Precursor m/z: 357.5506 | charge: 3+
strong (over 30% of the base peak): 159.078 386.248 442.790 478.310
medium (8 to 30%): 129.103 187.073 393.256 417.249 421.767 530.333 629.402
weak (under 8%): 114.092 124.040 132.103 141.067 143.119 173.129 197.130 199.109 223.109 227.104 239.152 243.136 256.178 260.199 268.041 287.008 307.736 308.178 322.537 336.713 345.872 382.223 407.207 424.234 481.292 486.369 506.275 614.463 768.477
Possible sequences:
  DAVRVLREI (confidence 99%)
PTMs: none; Formula: C46H83N15O14; Monoisotopic mass: 1069.6244 Da; Precursor error: +5.2 ppm; Bond coverage: 7 of 8; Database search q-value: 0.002; Measured neutral mass: 1069.630 Da
Marked peaks:
132.103 y1
417.249 y3
530.333 y4
629.402 y5
393.256 y6++
442.790 y7++
478.310 y8++
187.073 b2
114.092 y1-H2O
243.136 y2-H2O
768.477 y6-NH3
424.234 b4-H2O
159.078 a2
256.178 internal-VR

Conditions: The specimen is from Homo sapiens. The study asks how aberrant SUMOylation shapes the HLA class-I immunopeptidome of lymphoma and other cancer cells. A panel of lymphoma cell lines was profiled by HLA-I ligandomics, and selected lines were treated with the SUMOylation inhibitor subasumstat (TAK-981), IFN-gamma or both. This deposit holds a single HLA class-I ligand run from one untreated panel cell line. Sample conditions: strain: Karpas-1106P; material: cells (cell line); health: primary mediastinal large B-cell lymphoma; extract: HLA class-I bound peptides (W6/32 immunopurification). Proteolytic digestion was not part of the sample preparation. For these measurements the instrument was Q Exactive and fragmentation was done by HCD.